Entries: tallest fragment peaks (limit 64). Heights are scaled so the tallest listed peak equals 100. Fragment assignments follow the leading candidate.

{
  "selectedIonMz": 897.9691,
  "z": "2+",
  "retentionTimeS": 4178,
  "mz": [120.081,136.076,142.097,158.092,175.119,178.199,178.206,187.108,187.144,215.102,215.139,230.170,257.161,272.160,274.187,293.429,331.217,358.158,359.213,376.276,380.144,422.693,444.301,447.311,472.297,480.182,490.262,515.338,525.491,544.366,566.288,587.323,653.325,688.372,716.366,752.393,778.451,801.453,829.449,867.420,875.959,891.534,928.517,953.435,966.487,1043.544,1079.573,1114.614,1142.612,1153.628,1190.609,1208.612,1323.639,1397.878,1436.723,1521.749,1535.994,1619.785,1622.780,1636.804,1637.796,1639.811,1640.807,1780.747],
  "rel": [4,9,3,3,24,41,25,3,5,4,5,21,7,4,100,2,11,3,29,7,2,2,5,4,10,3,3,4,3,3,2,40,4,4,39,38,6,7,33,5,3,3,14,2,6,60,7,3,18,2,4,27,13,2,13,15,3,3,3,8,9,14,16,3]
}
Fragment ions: {"175.119": "y1 +R", "274.187": "y2 +V", "490.262": "y4 +TD", "653.325": "y5 +Y", "752.393": "y6 +V", "867.420": "y7 +D", "966.487": "y8 +V", "1079.573": "y9 +L", "1208.612": "y10 +E", "1323.639": "y11 +D", "1436.723": "y12 +I", "359.213": "b1 +(+229.16)-E", "472.297": "b2 +I", "587.323": "b3 +D", "716.366": "b4 +E", "829.449": "b5 +L", "928.517": "b6 +V", "1043.544": "b7 +D", "1142.612": "b8 +V", "1521.749": "b11 +YTD", "158.092": "y1-NH3", "257.161": "y2-NH3", "1190.609": "y10-H2O", "331.217": "a1", "444.301": "a2", "688.372": "a4", "801.453": "a5", "1114.614": "a8", "187.108": "internal VD-CO", "215.102": "internal VD", "358.158": "internal IDE", "380.144": "internal YTD", "136.076": "immonium Y", "230.170": "tag ion"}
Putative peptide: (+229.16)-EIDELVDVYTDVR
Confidence: confident, 99%
Modifications: a TMT 6/10/11-plex tag on the N-terminus; Formula: C76[13C]4H128N17[15N]O28; Calculated mass: 1793.9250 Da; Mass error: -0.8 ppm; Share of listed intensity explained: 75%; Bonds covered: 11 of 12; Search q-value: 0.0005; Protein match: Deoxyribonuclease gamma (Dnase1l3, O55070); Position in protein: 169-181; Taxon: Mus musculus; Precursor neutral mass: 1793.924 Da; Order not shown by the fragments: T10-D11

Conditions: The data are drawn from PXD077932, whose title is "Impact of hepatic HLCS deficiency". Origin (species): Mus musculus. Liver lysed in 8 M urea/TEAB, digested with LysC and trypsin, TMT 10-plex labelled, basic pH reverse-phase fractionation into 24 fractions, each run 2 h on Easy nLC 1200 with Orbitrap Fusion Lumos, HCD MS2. Recorded for this sample: run type: fraction series; material: liver; genotype: Hlcs floxed; time: 24 h fasted; tmt mix: eGFP-injected control and iCre-injected Hlcs liver knockout; fraction: 22. Peptides were generated by digestion with trypsin. For these measurements the instrument was Orbitrap Fusion Lumos and fragmentation was done by HCD.